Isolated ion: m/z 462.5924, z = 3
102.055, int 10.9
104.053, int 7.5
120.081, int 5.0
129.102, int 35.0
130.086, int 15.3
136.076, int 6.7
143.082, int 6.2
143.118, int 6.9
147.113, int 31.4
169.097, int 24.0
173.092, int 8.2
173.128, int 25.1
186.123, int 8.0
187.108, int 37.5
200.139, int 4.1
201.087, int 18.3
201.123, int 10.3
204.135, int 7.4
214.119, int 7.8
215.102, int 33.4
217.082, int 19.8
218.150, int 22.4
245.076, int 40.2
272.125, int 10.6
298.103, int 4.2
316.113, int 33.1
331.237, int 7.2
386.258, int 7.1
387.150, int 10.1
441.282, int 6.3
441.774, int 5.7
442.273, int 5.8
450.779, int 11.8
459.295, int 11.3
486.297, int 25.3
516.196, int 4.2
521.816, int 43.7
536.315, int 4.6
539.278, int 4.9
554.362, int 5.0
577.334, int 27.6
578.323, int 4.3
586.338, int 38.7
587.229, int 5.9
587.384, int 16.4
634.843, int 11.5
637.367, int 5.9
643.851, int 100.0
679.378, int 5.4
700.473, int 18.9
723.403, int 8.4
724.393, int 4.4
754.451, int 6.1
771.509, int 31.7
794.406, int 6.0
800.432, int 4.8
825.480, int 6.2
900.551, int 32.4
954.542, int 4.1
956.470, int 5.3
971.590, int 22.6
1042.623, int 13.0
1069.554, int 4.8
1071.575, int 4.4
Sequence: VDEAAEALKQIAK
Conf.: secure, 99%
Modifications: none
Elemental formula: C60H104N16O21
Share of listed intensity explained: 80%
Backbone bonds with an ion: 12 of 12
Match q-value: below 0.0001
Observed mass: 1384.755 Da
Order not shown by the fragments: none
Fragment annotation:
m/z 643.851: y12^2+
m/z 521.816: y10^2+
m/z 245.076: int DE
m/z 586.338: y11^2+
m/z 187.108: a2
m/z 129.102: y1-H2O
m/z 215.102: b2
m/z 316.113: int DEA
m/z 900.551: y8
m/z 771.509: y7
m/z 147.113: y1
m/z 577.334: y11-H2O^2+
m/z 486.297: y9^2+
m/z 971.590: y9
m/z 218.150: y2
m/z 217.082: int DE-CO
m/z 700.473: y6
m/z 201.087: int EA
m/z 587.384: y5
m/z 130.086: y1-NH3
m/z 1042.623: y10
m/z 450.779: y8^2+
m/z 634.843: y12-H2O^2+
m/z 459.295: y4
m/z 102.055: imm E
m/z 272.125: int EAA
m/z 201.123: y2-NH3
m/z 387.150: int DEAA
m/z 173.092: int EA-CO
m/z 331.237: y3
m/z 386.258: y7^2+
m/z 441.282: y4-H2O
m/z 143.082: int AA
m/z 442.273: y8-H2O^2+ M+1
m/z 441.774: y8-H2O^2+
m/z 298.103: int DEA-H2O
m/z 200.139: y2-H2O

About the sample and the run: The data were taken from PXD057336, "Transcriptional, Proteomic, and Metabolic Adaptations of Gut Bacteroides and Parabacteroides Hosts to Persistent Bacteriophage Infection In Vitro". The digesting enzyme was trypsin. For these measurements the instrument was Orbitrap Exploris 480 and fragmentation was done by HCD.